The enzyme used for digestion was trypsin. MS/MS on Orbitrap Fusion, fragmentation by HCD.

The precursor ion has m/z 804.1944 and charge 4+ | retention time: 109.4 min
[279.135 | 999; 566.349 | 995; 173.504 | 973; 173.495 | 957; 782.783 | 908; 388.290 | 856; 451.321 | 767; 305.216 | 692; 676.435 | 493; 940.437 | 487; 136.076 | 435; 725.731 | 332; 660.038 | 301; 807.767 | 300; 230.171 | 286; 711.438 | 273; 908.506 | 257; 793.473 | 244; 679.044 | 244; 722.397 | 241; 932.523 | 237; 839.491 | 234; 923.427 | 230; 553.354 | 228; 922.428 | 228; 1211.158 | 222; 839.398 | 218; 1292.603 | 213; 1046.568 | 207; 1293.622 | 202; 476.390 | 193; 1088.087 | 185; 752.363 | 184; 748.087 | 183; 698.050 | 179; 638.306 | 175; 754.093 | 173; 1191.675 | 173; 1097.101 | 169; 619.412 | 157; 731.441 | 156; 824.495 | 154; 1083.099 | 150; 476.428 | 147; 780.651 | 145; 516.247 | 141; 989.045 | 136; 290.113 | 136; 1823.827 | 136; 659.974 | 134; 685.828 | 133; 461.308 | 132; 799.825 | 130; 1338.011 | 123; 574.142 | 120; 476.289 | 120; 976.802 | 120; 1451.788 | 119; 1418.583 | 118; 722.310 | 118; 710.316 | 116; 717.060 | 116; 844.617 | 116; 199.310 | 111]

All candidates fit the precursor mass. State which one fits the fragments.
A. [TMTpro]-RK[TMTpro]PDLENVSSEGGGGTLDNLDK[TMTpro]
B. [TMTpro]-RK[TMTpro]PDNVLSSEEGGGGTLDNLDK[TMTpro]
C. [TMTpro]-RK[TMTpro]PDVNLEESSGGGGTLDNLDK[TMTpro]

A.

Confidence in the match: 0.99
Peak assignments:
ion	m/z
y1	451.321
y2	566.349
y4	793.473
y5	908.506
b1	461.308
b4²⁺	553.354
b7²⁺	731.441
b9²⁺	824.495
b11²⁺	932.523
b13³⁺	660.038
b14³⁺	679.044
b15²⁺	1046.568
b15³⁺	698.050
b16²⁺	1097.101
b18²⁺	1211.158
b18³⁺	807.767
b16-H2O²⁺	1088.087
whole tag	305.216